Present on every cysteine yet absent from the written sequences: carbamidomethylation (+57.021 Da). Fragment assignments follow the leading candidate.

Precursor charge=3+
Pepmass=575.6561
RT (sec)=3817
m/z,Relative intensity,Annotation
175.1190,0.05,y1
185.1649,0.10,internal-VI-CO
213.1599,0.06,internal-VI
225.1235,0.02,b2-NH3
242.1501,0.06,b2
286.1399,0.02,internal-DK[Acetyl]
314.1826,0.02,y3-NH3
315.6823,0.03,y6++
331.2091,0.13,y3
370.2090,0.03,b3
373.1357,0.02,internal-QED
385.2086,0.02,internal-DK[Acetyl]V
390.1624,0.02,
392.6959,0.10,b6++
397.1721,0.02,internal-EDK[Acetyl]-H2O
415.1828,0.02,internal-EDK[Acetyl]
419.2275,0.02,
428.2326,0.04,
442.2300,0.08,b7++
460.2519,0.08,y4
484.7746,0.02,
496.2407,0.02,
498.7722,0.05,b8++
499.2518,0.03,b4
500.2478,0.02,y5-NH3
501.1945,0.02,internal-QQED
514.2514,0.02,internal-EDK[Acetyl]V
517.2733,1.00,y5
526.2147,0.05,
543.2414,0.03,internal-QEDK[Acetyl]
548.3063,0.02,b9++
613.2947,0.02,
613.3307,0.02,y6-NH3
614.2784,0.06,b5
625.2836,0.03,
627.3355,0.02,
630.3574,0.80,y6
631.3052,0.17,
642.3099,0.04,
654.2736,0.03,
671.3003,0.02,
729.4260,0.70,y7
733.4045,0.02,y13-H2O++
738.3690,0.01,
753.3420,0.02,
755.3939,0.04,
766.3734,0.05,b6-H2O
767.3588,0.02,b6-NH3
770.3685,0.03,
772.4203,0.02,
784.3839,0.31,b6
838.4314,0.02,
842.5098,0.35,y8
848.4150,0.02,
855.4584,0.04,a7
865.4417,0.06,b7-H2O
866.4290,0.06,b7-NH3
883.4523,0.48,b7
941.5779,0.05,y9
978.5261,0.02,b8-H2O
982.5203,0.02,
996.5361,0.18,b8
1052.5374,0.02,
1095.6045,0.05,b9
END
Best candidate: LQQEDK[Acetyl]VIVLGEGVR
Confidence: 0.90
Also possible: nothing close
Mods: acetylation on K6 | Monoisotopic mass: 1723.9468 Da | Intensity explained: 89% | Cleavages seen: 12 of 14 | Source protein: DNA replication licensing factor MCM4 (MCM4, P30665) | Protein's organism: Saccharomyces cerevisiae | Precursor neutral mass: 1723.946 Da | Residues the ladder does not order: L1-Q2, G13-V14

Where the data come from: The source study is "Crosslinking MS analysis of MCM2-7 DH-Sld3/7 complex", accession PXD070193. Sample from Saccharomyces cerevisiae. Crosslinking mass spectrometry was used to check the 3D organisation of the phosphorylated MCM2-7 double hexamer bound to Sld3-Sld7, especially the flexible Sld3/7 regions, in support of cryo-EM models. A single BS3-crosslinked preparation was digested and fractionated by size exclusion chromatography, and each fraction was analysed by LC-MS/MS, with some fractions injected twice. Sample conditions: run type: fraction series; material: purified MCM2-7 double hexamer-Sld3/Sld7 protein complex; treatment: BS3 crosslinking; dose: 5 mM BS3; extract: tryptic peptides, size exclusion enriched crosslinked peptides; fraction: SEC fraction 9. Protein cleavage by trypsin. Run on Orbitrap Fusion Lumos.